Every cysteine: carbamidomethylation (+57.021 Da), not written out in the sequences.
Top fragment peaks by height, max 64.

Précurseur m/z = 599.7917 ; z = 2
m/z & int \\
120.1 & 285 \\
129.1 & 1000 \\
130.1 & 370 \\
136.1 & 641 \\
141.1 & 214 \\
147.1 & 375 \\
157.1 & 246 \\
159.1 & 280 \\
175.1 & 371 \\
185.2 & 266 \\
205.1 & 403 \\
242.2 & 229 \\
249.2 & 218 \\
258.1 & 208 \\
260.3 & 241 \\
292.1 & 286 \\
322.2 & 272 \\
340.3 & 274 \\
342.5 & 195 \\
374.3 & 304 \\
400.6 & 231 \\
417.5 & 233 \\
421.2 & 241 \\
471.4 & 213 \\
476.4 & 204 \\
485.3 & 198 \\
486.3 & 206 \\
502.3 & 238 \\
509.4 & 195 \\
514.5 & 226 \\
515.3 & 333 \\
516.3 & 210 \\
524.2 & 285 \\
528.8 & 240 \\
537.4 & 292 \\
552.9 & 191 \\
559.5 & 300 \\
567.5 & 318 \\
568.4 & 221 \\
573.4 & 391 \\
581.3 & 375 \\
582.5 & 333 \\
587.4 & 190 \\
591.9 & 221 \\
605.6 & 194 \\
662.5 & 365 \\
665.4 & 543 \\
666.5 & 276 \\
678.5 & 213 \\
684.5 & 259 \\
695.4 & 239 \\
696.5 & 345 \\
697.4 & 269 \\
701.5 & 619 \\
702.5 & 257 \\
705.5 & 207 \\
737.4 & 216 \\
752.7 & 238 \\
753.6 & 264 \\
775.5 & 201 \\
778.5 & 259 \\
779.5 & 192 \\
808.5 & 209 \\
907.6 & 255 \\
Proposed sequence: M[Oxidation]GSEIYQNLK (prob. 0.99)
Formula: C51H83N13O18S
Monoisotopic mass: 1197.5700 Da
Mass error: -0.9 ppm
Share of listed intensity explained: 31%
Bonds covered: 8 of 9
Measured neutral mass: 1197.569 Da
Residues the ladder does not order: M1-G2
Fragment matches: 120.1 a1, 129.1 y1-H2O, 136.1 imm(Y), 147.1 y1, 205.1 b2, 242.2 y2-H2O, 260.3 y2, 292.1 b3, 374.3 y3, 421.2 b4, 485.3 y4-NH3, 502.3 y4, 665.4 y5, 666.5 y5 iso1, 778.5 y6, 907.6 y7

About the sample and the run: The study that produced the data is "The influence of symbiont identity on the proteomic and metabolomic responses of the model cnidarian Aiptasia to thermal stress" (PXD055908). Sampled organism(s): Exaiptasia diaphana. Sample conditions: material: host tissue fraction (symbionts removed). For digestion, trypsin was used. The fragmentation method was HCD, and the measurements were made on Orbitrap Fusion Lumos. MS2 resolution: low (0.5 m/z tolerance).